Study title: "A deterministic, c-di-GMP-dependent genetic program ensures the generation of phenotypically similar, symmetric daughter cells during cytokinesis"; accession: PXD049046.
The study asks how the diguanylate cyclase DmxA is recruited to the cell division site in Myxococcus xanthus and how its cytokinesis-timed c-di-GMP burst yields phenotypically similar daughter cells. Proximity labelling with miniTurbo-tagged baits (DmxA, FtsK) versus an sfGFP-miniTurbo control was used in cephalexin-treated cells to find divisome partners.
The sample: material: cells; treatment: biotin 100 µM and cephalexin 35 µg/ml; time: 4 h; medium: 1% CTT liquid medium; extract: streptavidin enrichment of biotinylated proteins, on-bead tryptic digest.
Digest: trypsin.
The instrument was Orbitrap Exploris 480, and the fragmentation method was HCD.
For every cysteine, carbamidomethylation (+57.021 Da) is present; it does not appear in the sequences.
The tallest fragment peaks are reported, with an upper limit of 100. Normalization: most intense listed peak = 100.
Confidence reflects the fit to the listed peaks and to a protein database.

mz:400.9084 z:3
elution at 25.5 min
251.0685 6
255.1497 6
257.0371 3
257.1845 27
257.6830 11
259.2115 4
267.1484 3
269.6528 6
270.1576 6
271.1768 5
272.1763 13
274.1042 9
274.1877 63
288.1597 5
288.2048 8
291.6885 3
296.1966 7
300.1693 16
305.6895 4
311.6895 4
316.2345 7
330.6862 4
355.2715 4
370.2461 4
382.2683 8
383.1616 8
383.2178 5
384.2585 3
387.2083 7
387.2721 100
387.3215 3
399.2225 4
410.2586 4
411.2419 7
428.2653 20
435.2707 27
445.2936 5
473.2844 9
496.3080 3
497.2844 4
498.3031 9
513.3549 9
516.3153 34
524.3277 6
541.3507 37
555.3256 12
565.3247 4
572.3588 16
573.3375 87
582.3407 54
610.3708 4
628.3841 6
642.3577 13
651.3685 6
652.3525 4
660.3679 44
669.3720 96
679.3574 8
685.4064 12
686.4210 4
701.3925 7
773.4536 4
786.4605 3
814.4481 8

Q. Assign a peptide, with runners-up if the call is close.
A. KLWLSGELVR
Confidence in the match: 99%

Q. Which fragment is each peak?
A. 387.2721 is y3, 573.3375 is y5, 274.1877 is y2, 660.3679 is y6, 541.3507 is b4, 516.3153 is y4, 428.2653 is b3, 300.1693 is LW internal, 642.3577 is y6-H2O, 272.1763 is LW-CO internal, 555.3256 is y5-H2O, 685.4064 is b6, 498.3031 is y4-H2O, 274.1042 is SGE internal, 513.3549 is a4, 814.4481 is b7, 411.2419 is b3-NH3, 524.3277 is b4-NH3, 628.3841 is b5, 271.1768 is b4++, 610.3708 is b5-H2O, 410.2586 is b3-H2O, 305.6895 is b5-H2O++, 399.2225 is GELV internal, 330.6862 is y6++, 773.4536 is y7, 370.2461 is y3-NH3

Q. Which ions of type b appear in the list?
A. b3, b4, b5, b6 and b7.

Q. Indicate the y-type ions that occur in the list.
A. y2, y3, y4, y5, y6 and y7.